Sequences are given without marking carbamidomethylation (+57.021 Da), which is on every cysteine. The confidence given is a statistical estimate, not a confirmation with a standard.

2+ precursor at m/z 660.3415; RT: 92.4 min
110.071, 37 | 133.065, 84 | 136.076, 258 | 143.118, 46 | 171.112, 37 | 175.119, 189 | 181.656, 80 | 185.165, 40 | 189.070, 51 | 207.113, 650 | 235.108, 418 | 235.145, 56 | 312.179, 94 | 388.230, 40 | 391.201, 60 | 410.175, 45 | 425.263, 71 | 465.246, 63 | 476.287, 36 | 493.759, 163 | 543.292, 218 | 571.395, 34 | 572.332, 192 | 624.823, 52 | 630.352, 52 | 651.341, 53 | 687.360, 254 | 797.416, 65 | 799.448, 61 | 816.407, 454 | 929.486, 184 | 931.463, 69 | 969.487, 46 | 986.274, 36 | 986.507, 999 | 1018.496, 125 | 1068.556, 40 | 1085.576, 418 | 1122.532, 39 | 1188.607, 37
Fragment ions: 175.119 (y1), 312.179 (y2), 425.263 (y3), 572.332 (y4), 687.360 (y5), 816.407 (y6), 929.486 (y7), 465.246 (y7++), 986.507 (y8), 493.759 (y8++), 1085.576 (y9), 543.292 (y9++), 624.823 (y10++), 235.108 (b2), 391.201 (b4), 969.487 (y8-NH3), 1068.556 (y9-NH3), 207.113 (a2), 651.341 (precursor-H2O++), 143.118 (internal GL-CO), 171.112 (internal GL), 110.071 (imm(H)), 136.076 (imm(Y))
Proposed sequence: AYVGLEDFLHR (99%)
Chemical formula: C61H90N16O17; Calculated monoisotopic mass: 1318.6670 Da; Matched intensity: 84%; Cleavages seen: 10 of 10; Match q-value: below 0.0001; Source protein: Cysteine--tRNA ligase (cysS, P9WFW1); Taxon: Mycobacterium tuberculosis; Measured neutral mass: 1318.668 Da

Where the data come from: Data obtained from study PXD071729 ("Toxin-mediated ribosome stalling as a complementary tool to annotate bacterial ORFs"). Sample organism: Mycobacterium tuberculosis H37Rv. Proteins were cut into peptides with trypsin. Data acquired on Orbitrap Eclipse.